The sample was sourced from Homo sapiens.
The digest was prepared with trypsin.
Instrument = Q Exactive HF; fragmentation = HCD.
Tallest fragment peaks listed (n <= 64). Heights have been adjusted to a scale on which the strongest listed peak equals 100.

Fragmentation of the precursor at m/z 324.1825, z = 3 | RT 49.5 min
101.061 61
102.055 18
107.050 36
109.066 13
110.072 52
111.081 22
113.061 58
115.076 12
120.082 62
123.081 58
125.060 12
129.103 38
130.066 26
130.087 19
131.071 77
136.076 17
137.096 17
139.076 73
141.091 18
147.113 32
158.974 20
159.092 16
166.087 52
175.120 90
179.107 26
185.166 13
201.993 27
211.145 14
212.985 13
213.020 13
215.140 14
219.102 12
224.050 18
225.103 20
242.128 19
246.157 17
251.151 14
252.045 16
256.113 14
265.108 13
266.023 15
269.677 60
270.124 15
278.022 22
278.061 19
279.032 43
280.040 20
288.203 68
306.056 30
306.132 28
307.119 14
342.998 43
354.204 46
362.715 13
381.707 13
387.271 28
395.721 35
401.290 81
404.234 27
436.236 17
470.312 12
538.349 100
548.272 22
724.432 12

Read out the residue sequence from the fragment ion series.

Precursor at m/z 324.1825 and 3+, hence neutral mass 969.526 Da.

Series: y; read from: C-terminus; start: water plus a proton (19.018):
y1 175.120: +156.102 = R
y2 288.203: +113.083 = L/I
y3 401.290: +113.087 = L/I
y4 538.349: +137.059 = H
y5 724.432: +186.083 = W
Whole peptide (MH+) minus the last y ion: 246.10 = possibly M(+15.99) + V (order not shown)

Together the steps give <246.10>WHLLR, with each open stretch written as its mass. I and L are not distinguished.

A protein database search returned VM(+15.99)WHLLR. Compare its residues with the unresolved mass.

The gap of 246.10 is VM(+15.99), calculated 246.104.
Its calculated mass is 969.522 Da, and the precursor gives 969.526.

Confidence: 0.99
Peak identities: y1 at 175.120; y2 at 288.203; y3 at 401.290; y4 at 538.349; y4++ at 269.677; y5 at 724.432; y5++ at 362.715; y6++ at 436.236; y5-NH3++ at 354.204; y6-CH4SO++ at 404.234; imm(H) at 110.072; imm(W) at 159.092